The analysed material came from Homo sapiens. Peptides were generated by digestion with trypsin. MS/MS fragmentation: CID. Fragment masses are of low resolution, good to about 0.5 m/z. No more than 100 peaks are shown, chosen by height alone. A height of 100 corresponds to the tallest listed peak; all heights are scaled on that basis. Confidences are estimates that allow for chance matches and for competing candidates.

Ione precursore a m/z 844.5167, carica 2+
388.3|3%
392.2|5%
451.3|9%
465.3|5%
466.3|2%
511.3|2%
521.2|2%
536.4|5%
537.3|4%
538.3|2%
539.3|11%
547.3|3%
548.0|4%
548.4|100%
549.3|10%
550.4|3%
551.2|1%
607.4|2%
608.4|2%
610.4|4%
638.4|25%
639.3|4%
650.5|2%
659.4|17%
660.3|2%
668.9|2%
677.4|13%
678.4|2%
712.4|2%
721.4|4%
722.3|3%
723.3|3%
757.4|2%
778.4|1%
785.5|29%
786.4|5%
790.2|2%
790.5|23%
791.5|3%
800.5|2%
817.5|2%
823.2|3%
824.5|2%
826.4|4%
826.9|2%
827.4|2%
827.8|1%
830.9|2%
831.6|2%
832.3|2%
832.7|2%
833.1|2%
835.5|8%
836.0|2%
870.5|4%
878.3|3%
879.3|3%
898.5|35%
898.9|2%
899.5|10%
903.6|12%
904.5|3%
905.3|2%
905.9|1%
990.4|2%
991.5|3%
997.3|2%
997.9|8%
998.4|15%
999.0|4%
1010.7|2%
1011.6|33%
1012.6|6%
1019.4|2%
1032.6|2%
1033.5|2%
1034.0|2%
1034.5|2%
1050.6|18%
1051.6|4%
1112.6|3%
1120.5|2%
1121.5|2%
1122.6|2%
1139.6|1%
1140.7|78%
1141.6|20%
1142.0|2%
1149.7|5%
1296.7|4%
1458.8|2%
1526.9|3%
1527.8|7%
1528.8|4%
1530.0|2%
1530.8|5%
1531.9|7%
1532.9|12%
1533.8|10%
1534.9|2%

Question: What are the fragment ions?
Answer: 392.2 = b1; 451.3 = y1; 539.3 = b2; 548.4 = y2; 549.3 = y2 13C; 610.4 = a3; 638.4 = b3; 639.3 = b3 13C; 659.4 = y3-H2O; 677.4 = y3; 678.4 = y3 13C; 785.5 = b4; 786.4 = b4 13C; 790.5 = y4; 791.5 = y4 13C; 835.5 = precursor-H2O²⁺; 870.5 = a5; 898.5 = b5; 903.6 = y5; 904.5 = y5 13C; 1011.6 = b6; 1012.6 = b6 13C; 1050.6 = y6; 1051.6 = y6 13C; 1112.6 = a7; 1140.7 = b7; 1141.6 = b7 13C; 1149.7 = y7; 1296.7 = y8

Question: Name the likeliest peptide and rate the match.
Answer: [TMTpro]-SFVFILEPK[TMTpro] (0.99)

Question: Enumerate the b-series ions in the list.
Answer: b1, b2, b3, b4, b5, b6 and b7.